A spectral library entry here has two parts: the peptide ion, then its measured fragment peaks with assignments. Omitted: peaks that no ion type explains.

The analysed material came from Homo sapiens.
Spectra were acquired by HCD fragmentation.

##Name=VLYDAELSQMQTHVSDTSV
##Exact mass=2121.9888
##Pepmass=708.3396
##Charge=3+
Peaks
101.072	73 immonium Q
104.054	81 immonium M
110.072	47 immonium H
118.087	863 y1
136.076	479 immonium Y
185.166	999 a2
187.072	70 internal DA
187.109	115 y2-H2O
189.088	71 internal TS
201.088	133 internal AE
201.124	43 internal LS
205.119	725 y2
213.161	670 b2
216.099	78 internal SQ
239.115	45 internal TH
251.104	53 internal YD-CO
279.099	239 internal YD
314.173	73 internal AEL
316.115	201 internal DAE
338.184	46 internal THV
350.135	175 internal YDA
376.224	55 b3
392.183	127 internal LYD
429.200	138 internal DAEL
463.221	70 internal LYDA
479.180	167 internal YDAE
491.253	87 b4
498.218	43 internal MQTH
534.296	44 a5
562.289	64 b5
663.339	44 a6
691.333	201 b6
744.356	44 y7
804.415	64 b7
845.402	54 y8
1104.505	71 y10
1319.599	74 y12
END
Confidence: 0.99

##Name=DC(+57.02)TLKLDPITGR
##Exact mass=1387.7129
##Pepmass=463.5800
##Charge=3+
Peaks
158.093	69 y1-NH3
159.076	116 internal TG
175.119	269 y1
183.149	207 internal PI-CO
187.144	178 internal TL-CO
197.129	64 internal TL-H2O
211.144	90 internal PI
213.087	32 internal DP
215.139	75 internal TL
232.140	112 y2
242.186	79 internal LK
248.070	93 a2
263.161	31 y5-H2O^2
272.166	298 y5^2
276.065	161 b2
316.162	56 y3-NH3
333.188	999 y3
357.213	128 internal KLD
359.102	82 b3-H2O
377.113	73 b3
446.273	232 y4
450.269	229 y8^2
470.297	98 internal LKLD
472.187	68 b4-H2O
506.811	50 y9^2
543.326	944 y5
557.335	129 y10^2
658.353	181 y6
731.376	30 b6
771.437	187 y7
846.404	183 b7
899.531	68 y8
943.453	51 b8
END
Confidence: 0.99